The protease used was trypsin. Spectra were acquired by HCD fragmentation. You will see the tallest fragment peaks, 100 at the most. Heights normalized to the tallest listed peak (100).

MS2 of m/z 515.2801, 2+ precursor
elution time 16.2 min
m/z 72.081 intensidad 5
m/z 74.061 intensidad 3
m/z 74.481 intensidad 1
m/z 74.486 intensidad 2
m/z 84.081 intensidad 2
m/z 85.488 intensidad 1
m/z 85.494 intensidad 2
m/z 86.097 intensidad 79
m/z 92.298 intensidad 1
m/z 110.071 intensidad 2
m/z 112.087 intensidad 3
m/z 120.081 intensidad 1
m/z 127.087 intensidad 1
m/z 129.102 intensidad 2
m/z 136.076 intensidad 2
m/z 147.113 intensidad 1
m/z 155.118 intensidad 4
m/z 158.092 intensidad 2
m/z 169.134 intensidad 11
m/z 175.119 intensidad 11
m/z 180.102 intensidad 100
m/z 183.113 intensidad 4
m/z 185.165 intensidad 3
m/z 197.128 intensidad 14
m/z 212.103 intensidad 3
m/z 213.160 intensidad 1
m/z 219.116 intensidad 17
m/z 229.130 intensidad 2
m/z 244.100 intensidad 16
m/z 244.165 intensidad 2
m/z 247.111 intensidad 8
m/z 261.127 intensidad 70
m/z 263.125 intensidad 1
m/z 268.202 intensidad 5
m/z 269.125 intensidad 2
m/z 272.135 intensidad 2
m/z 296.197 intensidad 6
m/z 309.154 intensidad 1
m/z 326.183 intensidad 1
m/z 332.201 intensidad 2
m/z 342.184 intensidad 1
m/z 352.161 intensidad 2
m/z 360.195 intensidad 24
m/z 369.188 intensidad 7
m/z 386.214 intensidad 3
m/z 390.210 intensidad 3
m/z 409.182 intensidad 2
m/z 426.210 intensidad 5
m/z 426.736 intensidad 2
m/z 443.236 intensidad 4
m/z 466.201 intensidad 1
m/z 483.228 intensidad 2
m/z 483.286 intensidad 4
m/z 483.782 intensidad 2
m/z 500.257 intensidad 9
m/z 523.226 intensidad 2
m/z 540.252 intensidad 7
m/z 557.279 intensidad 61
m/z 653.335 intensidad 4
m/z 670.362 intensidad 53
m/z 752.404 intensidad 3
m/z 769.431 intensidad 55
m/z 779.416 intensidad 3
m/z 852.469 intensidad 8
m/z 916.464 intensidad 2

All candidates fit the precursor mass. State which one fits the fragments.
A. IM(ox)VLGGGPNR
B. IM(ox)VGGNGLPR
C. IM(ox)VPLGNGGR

A. Matched b and y ion counts: 10 for A, 6 for B and 6 for C.

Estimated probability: 0.99
Fragment matches: 72.081 immonium V, 86.097 immonium L/I, 112.087 immonium R-NH3, 158.092 y1-NH3, 175.119 y1, 185.165 int VL-CO, 197.128 b2-CH4SO, 212.103 int PN, 213.160 int VL, 219.116 int M(ox)V-CO, 247.111 int M(ox)V, 261.127 b2, 269.125 int GPN, 272.135 y2-NH3, 296.197 b3-CH4SO, 332.201 a3, 342.184 b3-H2O, 360.195 b3, 369.188 y3-NH3, 386.214 y3, 426.210 y4-NH3, 443.236 y4, 483.228 y5-NH3, 500.257 y5, 540.252 y6-NH3, 557.279 y6, 653.335 y7-NH3, 670.362 y7, 752.404 y8-NH3, 769.431 y8, 852.469 y9-CH4SO, 916.464 y9